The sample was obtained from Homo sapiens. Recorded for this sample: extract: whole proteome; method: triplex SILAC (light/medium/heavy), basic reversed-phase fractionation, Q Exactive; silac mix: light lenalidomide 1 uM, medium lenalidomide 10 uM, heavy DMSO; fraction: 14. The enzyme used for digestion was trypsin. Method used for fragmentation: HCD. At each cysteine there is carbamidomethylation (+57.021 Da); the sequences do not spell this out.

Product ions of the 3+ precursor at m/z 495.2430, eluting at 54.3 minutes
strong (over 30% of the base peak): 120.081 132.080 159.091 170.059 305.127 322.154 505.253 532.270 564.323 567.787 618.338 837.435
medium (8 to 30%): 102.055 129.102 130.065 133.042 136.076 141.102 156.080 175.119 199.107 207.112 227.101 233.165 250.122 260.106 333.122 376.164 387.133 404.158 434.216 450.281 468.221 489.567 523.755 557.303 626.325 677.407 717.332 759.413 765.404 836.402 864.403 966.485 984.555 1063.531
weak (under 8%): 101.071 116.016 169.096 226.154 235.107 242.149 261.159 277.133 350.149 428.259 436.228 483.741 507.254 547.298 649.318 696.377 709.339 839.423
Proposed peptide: WYAPECINFRK (confidence 99%)
Modifications: only the fixed ones | Calculated mass: 1482.7078 Da | Precursor error: -0.4 ppm | Protein match: Tyrosine-protein kinase ZAP-70 (ZAP70, P43403) | Position in protein: 505-515 | Organism: Homo sapiens
Annotated peaks:
ion	m/z
y8++	532.270
immonium F	120.081
immonium W	159.091
y9++	567.787
y4	564.323
y6	837.435
a2	322.154
immonium C(cam)	133.042
y7	966.485
y5	677.407
int. PE	227.101
y8	1063.531
y1-H2O	129.102
immonium Y	136.076
int. YA-CO	207.112
int. PE-CO	199.107
int. PEC	387.133
immonium E	102.055
y3	450.281
int. AP-CO	141.102
precursor-NH3+++	489.567
y8-NH3++	523.755
int. AP	169.096
y10++	649.318
y7++	483.741
b2	350.149
y4-NH3	547.298
int. YA	235.107